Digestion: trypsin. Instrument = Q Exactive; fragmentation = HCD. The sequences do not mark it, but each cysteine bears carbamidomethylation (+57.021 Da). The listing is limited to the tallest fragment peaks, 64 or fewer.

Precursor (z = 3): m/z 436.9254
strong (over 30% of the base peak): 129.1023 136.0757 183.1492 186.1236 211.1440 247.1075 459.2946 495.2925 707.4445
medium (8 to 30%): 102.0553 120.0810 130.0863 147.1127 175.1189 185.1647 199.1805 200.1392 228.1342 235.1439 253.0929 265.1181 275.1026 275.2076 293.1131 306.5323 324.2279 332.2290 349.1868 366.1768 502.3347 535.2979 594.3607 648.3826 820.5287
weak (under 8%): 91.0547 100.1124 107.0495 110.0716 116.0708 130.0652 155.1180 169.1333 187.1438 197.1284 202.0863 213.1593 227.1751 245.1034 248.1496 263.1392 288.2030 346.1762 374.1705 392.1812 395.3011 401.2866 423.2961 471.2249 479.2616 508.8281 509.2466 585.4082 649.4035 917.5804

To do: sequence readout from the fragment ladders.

Precursor m/z 436.9254, charge 3+, neutral mass 1307.754 Da.

y ladder as read from the C-terminus, with water plus a proton (19.018) as the base:
y1 147.1127: +128.0949 = K
y2 275.2076: +128.0949 = K
y3 332.2290: +57.0214 = G
y4 495.2925: +163.0635 = Y
y5 594.3607: +99.0682 = V
y6 707.4445: +113.0838 = L/I
y7 820.5287: +113.0842 = L/I
y8 917.5804: +97.0517 = P
Step from the last y ion to MH+: 391.18 = an unassigned stretch

Take a proton (1.007) as the start and read the b series from the N-terminus:
b2 293.1131: +292.1058 = tentatively E + Y, order unknown
b3 392.1812: +99.0681 = V

Together the steps give <292.1058>VPLLVYGKK, with each open stretch written as its mass. L is written for L/I.

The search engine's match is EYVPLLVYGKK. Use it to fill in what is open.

292.1058 = EY (calculated 292.106)
Calculated mass 1307.749 Da; observed 1307.754 Da.

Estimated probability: 99%
Fragment annotation:
m/z 147.11: y1+
m/z 275.21: y2+
m/z 332.23: y3+
m/z 495.29: y4+
m/z 248.15: y4++
m/z 594.36: y5+
m/z 707.44: y6+
m/z 820.53: y7+
m/z 917.58: y8+
m/z 459.29: y8++
m/z 306.53: y8+++
m/z 508.83: y9++
m/z 293.11: b2+
m/z 392.18: b3+
m/z 129.10: y1-H2O+
m/z 130.09: y1-NH3+
m/z 275.10: b2-H2O+
m/z 374.17: b3-H2O+
m/z 471.22: b4-H2O+
m/z 102.06: a1+
m/z 265.12: a2+
m/z 324.23: internal PLL
m/z 349.19: internal YGK
m/z 423.30: internal VPLL
m/z 136.08: Y immonium